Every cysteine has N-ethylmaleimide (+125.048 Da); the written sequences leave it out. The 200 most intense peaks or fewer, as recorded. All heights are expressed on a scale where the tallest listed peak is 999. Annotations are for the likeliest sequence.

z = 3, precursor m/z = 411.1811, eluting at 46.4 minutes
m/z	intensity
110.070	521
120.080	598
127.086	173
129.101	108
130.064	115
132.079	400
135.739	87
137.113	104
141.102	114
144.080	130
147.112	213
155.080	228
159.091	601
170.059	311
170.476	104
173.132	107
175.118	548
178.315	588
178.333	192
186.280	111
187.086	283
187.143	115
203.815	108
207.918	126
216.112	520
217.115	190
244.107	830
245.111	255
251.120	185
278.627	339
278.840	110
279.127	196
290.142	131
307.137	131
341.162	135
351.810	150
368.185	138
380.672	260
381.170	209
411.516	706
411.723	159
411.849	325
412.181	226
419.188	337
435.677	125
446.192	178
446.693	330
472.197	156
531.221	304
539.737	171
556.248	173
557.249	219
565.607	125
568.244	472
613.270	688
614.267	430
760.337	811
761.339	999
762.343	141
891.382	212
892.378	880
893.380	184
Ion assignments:
mz,ion
244.107,internal-GW
760.337,y6
613.270,y5
159.091,immonium W
120.080,immonium F
175.118,y1
110.070,immonium H
216.112,internal-GW-CO
278.627,y4^2
419.188,y3
380.672,y6^2
245.111,internal-GW+i
155.080,b2
891.382,y7
381.170,y6^2+i
279.127,y4^2+i
217.115,internal-GW-CO+i
446.192,y7^2
556.248,y4
127.086,a2
472.197,b4
341.162,b3
290.142,y2
307.137,y5^2
Proposed sequence: PGWMFGHEDR
Reliability: 99%
PTMs: none
Chemical formula: C55H74N16O15S
Error: -2.1 ppm
Matched intensity: 46%
Bond coverage: 8 of 9
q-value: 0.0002
Taxon: Rhodotorula toruloides
Observed mass: 1230.521 Da

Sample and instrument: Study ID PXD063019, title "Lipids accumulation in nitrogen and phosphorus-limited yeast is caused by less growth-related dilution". Species in the dataset: Yarrowia lipolytica and Rhodotorula toruloides. Protease used: trypsin. Fragmentation | HCD.